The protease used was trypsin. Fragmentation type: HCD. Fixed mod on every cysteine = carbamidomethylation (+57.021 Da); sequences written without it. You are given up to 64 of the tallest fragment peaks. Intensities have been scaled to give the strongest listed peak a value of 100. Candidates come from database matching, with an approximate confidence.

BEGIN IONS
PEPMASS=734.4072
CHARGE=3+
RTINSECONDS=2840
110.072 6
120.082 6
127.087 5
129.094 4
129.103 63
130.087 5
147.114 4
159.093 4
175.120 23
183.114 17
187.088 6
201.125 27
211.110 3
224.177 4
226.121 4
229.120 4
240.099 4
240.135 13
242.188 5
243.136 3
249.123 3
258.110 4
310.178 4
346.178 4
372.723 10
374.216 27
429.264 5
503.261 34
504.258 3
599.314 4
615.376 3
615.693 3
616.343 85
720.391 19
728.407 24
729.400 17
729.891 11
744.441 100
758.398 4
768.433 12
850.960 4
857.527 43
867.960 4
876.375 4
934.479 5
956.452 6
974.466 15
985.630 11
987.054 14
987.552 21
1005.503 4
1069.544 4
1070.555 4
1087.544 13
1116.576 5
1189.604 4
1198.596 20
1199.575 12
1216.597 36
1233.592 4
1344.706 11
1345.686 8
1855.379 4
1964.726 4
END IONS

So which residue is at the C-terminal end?
Arginine, i.e. R.

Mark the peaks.
175.120 y1 +R
374.216 y3 +AQ
503.261 y4 +E
616.343 y5 +L
744.441 y6 +K
372.723 y6^2+
857.527 y7 +I
429.264 y7^2+
985.630 y8 +K
987.054 y16^2+
229.120 b2 +EV
758.398 b6
974.466 b8 +SE
1087.544 b9 +L
1216.597 b10 +E
1344.706 b11 +K
729.400 b12^2+ +I
599.314 y5-NH3
211.110 b2-H2O
956.452 b8-H2O
1069.544 b9-H2O
1198.596 b10-H2O
1199.575 b10-NH3
720.391 b12-H2O^2+
201.125 a2
728.407 p-H2O^3+
242.188 internal KI
243.136 internal EL
987.552 y16^2+ 13C
1070.555 b9-H2O 13C

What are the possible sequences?
EVEMLRSELEKIKLEAQR
Posterior probability: 0.99
Alternative assignments: none close

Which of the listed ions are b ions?
b2, b6, b8, b9, b10, b11 and b12.